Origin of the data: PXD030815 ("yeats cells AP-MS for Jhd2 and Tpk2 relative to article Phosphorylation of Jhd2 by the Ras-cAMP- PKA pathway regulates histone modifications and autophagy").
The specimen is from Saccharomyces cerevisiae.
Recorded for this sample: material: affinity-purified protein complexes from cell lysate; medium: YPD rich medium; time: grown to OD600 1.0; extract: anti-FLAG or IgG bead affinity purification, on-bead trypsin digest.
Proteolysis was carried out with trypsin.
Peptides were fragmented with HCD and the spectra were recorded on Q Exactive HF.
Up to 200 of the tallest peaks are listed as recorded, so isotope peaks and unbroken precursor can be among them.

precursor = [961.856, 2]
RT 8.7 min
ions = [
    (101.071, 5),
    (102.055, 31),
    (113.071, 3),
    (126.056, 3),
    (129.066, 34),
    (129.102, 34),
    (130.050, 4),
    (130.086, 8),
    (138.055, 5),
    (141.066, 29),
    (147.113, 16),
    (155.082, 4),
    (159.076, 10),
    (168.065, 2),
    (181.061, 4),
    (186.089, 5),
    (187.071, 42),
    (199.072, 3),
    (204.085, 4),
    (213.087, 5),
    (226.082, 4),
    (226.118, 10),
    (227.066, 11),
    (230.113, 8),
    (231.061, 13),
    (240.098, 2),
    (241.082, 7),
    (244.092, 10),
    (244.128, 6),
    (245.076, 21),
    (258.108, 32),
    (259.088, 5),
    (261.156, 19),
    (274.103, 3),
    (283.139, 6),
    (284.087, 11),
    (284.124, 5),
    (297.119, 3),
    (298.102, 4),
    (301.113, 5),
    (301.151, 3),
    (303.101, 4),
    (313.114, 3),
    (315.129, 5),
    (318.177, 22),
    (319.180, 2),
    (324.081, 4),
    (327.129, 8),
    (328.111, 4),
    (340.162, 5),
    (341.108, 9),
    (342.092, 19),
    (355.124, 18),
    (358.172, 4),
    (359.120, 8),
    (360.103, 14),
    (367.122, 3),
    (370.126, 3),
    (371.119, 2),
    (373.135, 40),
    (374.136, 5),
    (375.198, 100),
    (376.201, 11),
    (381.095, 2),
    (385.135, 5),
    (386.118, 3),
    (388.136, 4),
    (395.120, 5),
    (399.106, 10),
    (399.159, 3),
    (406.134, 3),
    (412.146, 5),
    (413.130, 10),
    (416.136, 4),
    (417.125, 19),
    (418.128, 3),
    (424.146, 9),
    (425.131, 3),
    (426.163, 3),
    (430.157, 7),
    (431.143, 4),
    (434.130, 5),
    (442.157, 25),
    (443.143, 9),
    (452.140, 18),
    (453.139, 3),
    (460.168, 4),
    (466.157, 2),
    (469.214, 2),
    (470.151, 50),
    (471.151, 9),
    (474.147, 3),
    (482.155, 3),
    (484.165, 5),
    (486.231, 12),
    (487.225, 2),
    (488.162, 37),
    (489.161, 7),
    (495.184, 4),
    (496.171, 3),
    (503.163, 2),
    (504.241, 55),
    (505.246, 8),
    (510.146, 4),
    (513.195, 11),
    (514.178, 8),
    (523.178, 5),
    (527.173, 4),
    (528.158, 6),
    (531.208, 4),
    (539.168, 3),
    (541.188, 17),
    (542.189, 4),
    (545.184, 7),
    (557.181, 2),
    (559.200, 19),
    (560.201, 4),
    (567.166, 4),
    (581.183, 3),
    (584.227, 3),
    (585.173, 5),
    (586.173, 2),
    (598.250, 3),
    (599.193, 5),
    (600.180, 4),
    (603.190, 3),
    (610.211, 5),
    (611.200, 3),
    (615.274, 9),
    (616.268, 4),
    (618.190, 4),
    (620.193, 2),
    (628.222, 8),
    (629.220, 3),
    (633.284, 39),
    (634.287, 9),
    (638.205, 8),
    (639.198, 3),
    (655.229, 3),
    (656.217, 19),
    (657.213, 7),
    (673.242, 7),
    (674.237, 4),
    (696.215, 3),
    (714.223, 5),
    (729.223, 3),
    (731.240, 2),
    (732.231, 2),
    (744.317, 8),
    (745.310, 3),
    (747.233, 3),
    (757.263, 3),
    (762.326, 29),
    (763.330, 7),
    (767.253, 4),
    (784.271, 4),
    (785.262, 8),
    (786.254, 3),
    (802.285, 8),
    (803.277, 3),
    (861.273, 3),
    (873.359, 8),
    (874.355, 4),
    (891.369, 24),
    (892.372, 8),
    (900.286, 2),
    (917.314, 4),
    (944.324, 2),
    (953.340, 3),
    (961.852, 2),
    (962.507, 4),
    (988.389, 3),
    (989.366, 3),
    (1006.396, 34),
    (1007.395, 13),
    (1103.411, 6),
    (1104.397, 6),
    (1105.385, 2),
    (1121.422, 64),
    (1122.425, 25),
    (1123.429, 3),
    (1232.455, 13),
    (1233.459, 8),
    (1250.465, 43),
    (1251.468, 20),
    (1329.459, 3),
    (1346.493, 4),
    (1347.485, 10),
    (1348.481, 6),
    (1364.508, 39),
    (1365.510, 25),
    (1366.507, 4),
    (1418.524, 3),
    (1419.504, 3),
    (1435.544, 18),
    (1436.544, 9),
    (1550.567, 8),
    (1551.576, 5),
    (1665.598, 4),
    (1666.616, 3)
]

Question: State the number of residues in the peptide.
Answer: A total of 18 residues.

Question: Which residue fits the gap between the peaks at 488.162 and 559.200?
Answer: The step is 71.038; alanine (A) has residue mass 71.037 and matches it.

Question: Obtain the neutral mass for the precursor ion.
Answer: The m/z less the proton mass (1.00728), all multiplied by 2, is 1921.697 Da.

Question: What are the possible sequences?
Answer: AGEDDANEDDEEEEGGNK (very high, 99%)

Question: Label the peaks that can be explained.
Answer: 147.113 = y1 +K, 261.156 = y2 +N, 318.177 = y3 +G, 375.198 = y4 +G, 504.241 = y5 +E, 633.284 = y6 +E, 762.326 = y7 +E, 891.369 = y8 +E, 1006.396 = y9 +D, 1121.422 = y10 +D, 1250.465 = y11 +E, 1364.508 = y12 +N, 1435.544 = y13 +A, 1550.567 = y14 +D, 1665.598 = y15 +D, 129.066 = b2 +AG, 258.108 = b3 +E, 373.135 = b4 +D, 488.162 = b5 +D, 559.200 = b6 +A, 673.242 = b7 +N, 802.285 = b8 +E, 917.314 = b9 +D, 129.102 = y1-H2O, 130.086 = y1-NH3, 244.128 = y2-NH3, 301.151 = y3-NH3, 358.172 = y4-NH3, 486.231 = y5-H2O, 615.274 = y6-H2O, 744.317 = y7-H2O, 873.359 = y8-H2O, 988.389 = y9-H2O, 989.366 = y9-NH3, 495.184 = y9-NH3^2+, 1103.411 = y10-H2O, 1104.397 = y10-NH3, 1232.455 = y11-H2O, 1346.493 = y12-H2O, 1347.485 = y12-NH3, 1418.524 = y13-NH3, 240.098 = b3-H2O, 355.124 = b4-H2O, 470.151 = b5-H2O, 541.188 = b6-H2O, 655.229 = b7-H2O, 656.217 = b7-NH3, 784.271 = b8-H2O, 785.262 = b8-NH3, 900.286 = b9-NH3, 101.071 = a2, 230.113 = a3, 460.168 = a5, 531.208 = a6, 953.340 = prec-NH3^2+, 961.852 = prec^2+, 159.076 = int(GE-CO), 186.089 = int(AN), 187.071 = int(GE), 226.082 = int(NE-H2O), 227.066 = int(ED-H2O), 231.061 = int(DD), 244.092 = int(NE), 245.076 = int(ED), 297.119 = int(ANE-H2O), 301.113 = int(DAN), 315.129 = int(ANE), 341.108 = int(NED-H2O), 342.092 = int(EDD-H2O), 359.120 = int(NED), 360.103 = int(EDD), 370.126 = int(EEE-H2O), 388.136 = int(EEE), 417.125 = int(GEDD), 430.157 = int(DANE), 431.143 = int(EDDA), 474.147 = int(NEDD), 503.163 = int(DEEE), 102.055 = imm. E, 319.180 = y3 13C, 374.136 = b4 13C, 376.201 = y4 13C, 418.128 = int(GEDD) 13C, 471.151 = b5-H2O 13C, 489.161 = b5 13C, 505.246 = y5 13C, 542.189 = b6-H2O 13C, 560.201 = b6 13C, 634.287 = y6 13C, 763.330 = y7 13C, 892.372 = y8 13C, 1007.395 = y9 13C, 1122.425 = y10 13C, 1123.429 = y10 13C2, 1233.459 = y11-H2O 13C, 1251.468 = y11 13C, 1348.481 = y12-NH3 13C, 1365.510 = y12 13C, 1366.507 = y12 13C2, 1436.544 = y13 13C, 1551.576 = y14 13C, 1666.616 = y15 13C

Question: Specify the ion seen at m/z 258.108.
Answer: The ion b3 accounts for m/z 258.108: the first 3 residues (AGE), charge 1+.

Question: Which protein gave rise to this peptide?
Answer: Elongator complex protein 2 (ELP2, P42935), residues 504 to 521.